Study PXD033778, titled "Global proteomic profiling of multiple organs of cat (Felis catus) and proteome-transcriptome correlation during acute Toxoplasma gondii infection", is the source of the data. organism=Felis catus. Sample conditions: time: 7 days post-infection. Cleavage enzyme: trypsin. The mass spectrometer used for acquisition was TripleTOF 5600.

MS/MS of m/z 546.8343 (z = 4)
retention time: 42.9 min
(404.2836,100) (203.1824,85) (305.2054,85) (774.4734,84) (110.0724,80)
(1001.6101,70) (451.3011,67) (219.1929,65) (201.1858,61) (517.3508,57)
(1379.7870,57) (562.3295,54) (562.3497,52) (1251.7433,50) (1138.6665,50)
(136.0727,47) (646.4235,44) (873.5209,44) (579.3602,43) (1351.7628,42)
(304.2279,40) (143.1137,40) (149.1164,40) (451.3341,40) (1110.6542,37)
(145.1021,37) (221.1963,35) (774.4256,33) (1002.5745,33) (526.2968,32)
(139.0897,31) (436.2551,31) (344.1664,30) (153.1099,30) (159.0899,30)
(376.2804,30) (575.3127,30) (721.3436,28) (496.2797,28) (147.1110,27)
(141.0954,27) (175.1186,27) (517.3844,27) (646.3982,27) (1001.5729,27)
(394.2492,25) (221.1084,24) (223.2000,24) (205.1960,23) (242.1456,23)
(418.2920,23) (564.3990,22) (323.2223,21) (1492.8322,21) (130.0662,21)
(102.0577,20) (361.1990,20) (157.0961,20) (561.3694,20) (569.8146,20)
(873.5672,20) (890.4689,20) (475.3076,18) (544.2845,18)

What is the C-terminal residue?
The residue is lysine (K).

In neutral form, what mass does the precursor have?
(m/z − 1.00728) × 4 = 2183.308 Da.

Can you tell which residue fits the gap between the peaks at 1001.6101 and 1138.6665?
They sit 137.0564 apart, and that matches histidine (H) (residue mass 137.0589).

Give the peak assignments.
404.2836  b1 +[+304.2054]-V
646.3982  b3 +LE
774.4734  b4 +Q
873.5209  b5 +V
1001.6101  b6 +Q
1138.6665  b7 +H
1251.7433  b8 +I
1379.7870  b9 +Q
561.3694  y2-H2O
562.3497  y2-NH3
376.2804  a1
110.0724  Imm-H

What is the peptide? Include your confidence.
[+304.2054]-VLEQVQHIQLLQK[+304.2054] [almost certain, 99%]

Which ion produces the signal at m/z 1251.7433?
m/z 1251.7433 is assigned as b8, that is, the first 8 residues (VLEQVQHI), charge 1+.